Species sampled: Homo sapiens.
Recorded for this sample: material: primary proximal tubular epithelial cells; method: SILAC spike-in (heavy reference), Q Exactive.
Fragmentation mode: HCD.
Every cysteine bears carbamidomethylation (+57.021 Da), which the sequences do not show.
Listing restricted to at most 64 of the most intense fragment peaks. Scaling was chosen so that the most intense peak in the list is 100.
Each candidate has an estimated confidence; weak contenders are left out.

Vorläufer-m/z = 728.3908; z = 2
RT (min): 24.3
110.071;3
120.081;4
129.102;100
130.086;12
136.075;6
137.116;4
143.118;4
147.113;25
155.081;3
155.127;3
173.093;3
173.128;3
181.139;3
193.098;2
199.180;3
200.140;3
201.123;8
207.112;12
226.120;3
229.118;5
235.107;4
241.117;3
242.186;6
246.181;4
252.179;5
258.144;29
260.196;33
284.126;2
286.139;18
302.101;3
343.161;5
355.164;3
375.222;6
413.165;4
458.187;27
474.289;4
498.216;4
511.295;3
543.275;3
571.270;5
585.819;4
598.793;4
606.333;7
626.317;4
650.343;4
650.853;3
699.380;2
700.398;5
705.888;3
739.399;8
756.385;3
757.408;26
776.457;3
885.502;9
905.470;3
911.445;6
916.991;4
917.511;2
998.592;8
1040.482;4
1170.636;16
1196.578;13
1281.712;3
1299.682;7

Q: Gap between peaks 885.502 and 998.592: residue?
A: Gap of 113.090 observed, consistent with residue mass 113.084 for leucine or isoleucine (L/I).

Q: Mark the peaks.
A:
ion	m/z
y1 +K	147.113
y2 +I	260.196
y3 +D	375.222
y4 +V	474.289
y7 +GPE	757.408
y8 +K	885.502
y9 +L	998.592
y11 +GD	1170.636
y11^2	585.819
y12 +E	1299.682
y12^2	650.343
b2 +[Carbamyl]-LE	286.139
b3 +G	343.161
b4 +D	458.187
b5 +L	571.270
b7 +KG	756.385
b11	1196.578
b11^2	598.793
y1-17	130.086
y2-18	242.186
y7-18	739.399
a1	129.102
a2	258.144
a5	543.275
int. GP	155.081
int. DL-28	201.123
int. DL	229.118
int. GPE	284.126

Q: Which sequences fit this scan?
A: [Carbamyl]-LEGDLKGPEVDIK, probability 99%